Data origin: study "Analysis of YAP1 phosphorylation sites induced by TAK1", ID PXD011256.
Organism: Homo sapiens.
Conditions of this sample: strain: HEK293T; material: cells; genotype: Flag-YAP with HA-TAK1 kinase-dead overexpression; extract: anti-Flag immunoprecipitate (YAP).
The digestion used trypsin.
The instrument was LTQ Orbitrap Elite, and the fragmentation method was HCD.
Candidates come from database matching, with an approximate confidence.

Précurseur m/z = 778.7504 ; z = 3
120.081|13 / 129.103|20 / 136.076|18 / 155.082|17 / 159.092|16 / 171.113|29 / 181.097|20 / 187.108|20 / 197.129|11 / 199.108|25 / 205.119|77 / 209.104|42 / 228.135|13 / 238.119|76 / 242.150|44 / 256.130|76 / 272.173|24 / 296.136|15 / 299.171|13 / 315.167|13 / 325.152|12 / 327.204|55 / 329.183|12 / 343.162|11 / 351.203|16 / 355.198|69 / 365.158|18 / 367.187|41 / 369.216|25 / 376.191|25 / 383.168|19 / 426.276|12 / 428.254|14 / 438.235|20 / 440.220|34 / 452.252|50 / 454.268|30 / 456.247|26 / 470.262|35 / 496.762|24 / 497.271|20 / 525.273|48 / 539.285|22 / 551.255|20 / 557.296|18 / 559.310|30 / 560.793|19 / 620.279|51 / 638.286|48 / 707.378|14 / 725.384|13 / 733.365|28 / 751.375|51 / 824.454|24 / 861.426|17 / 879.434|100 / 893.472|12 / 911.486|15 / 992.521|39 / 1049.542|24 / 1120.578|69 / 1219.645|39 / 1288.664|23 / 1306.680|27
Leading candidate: AHSSPASLQLGAVSPGTLTPTGVVS
Chance of being right: 99%
Elemental formula: C101H168N28O35
Error: +2.9 ppm
Intensity explained: 78%
Protein match: Transcriptional coactivator YAP1 (YAP1, P46937)
Position in protein: 125-149
Measured neutral mass: 2333.229 Da
Cleavage: one end was not made by the enzyme
Peaks accounted for: y2+ +VS 205.119 | y6+ 559.310 | b2+ +AH 209.104 | b3+ +S 296.136 | b4+ +S 383.168 | b6+ +PA 551.255 | b7+ +S 638.286 | b8+ +L 751.375 | b8++ 376.191 | b9+ +Q 879.434 | b9++ 440.220 | b10+ +L 992.521 | b10++ 496.762 | b11+ +G 1049.542 | b11++ 525.273 | b12+ +A 1120.578 | b12++ 560.793 | b13+ +V 1219.645 | b14+ +S 1306.680 | y2-H2O+ 187.108 | b4-H2O+ 365.158 | b7-H2O+ 620.279 | b8-H2O+ 733.365 | b8-H2O++ 367.187 | b9-H2O+ 861.426 | b14-H2O+ 1288.664 | int. PG 155.082 | int. LG 171.113 | int. TP-H2O 181.097 | int. TP 199.108 | int. GAV 228.135 | int. SPA-H2O 238.119 | int. LQ 242.150 | int. SPA 256.130 | int. QLG 299.171 | int. GAVS 315.167 | int. SLQ 329.183 | int. SSPA 343.162 | int. AVSP 355.198 | int. PASL 369.216 | int. PTGVV 454.268 | int. PGTLT 470.262 | int. PASLQ 497.271